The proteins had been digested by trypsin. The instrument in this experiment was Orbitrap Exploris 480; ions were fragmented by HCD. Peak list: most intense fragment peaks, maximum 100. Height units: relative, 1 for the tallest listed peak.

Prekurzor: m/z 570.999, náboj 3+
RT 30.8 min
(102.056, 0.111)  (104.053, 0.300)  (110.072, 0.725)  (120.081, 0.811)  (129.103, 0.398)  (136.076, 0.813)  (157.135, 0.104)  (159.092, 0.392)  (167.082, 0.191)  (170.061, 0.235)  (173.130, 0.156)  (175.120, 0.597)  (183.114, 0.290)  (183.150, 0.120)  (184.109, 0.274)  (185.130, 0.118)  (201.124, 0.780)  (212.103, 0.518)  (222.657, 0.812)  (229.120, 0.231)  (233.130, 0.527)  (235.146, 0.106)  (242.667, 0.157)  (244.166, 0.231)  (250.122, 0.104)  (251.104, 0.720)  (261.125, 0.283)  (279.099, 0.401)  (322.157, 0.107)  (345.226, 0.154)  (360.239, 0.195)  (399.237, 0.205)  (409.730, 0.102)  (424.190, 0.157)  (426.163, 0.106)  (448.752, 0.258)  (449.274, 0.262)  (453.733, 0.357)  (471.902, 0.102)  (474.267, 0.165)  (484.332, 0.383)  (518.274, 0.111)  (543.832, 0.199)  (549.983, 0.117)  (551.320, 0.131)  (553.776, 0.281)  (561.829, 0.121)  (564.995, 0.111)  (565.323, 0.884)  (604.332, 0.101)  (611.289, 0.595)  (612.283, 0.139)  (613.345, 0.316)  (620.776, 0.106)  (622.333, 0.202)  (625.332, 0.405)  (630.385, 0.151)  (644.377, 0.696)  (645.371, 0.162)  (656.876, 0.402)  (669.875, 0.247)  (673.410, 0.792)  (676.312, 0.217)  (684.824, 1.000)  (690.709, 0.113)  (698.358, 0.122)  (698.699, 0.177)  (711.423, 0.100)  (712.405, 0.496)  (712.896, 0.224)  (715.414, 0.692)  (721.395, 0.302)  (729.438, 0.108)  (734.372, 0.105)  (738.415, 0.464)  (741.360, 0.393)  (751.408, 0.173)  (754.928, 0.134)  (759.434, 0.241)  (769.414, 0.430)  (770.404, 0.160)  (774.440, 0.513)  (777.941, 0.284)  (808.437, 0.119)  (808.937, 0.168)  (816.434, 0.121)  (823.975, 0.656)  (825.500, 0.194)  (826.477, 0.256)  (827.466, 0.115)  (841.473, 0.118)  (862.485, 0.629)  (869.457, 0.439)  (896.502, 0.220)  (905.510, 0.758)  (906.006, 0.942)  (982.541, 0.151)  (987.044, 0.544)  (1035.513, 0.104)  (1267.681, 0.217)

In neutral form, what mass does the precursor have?
Computed: 1709.975 Da. Method: (m/z − 1.00728) × 3.

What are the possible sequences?
RLEPELMLVADRLR
Est. probability: 99%
Lower-ranked matches: nothing close

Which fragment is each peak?
102.056 Imm-E, 104.053 Imm-M, 175.120 y1, 222.657 y3^2, 399.237 b3, 543.832 y9^2, 564.995 prec-H2O^3, 565.323 prec-NH3^3, 613.345 y5-NH3, 625.332 b5, 656.876 y11^2, 711.423 y6-H2O, 712.405 y6-NH3, 721.395 y12^2, 729.438 y6, 738.415 b6, 777.941 y13^2, 825.500 y7-NH3, 869.457 b7, 982.541 b8, 1267.681 b11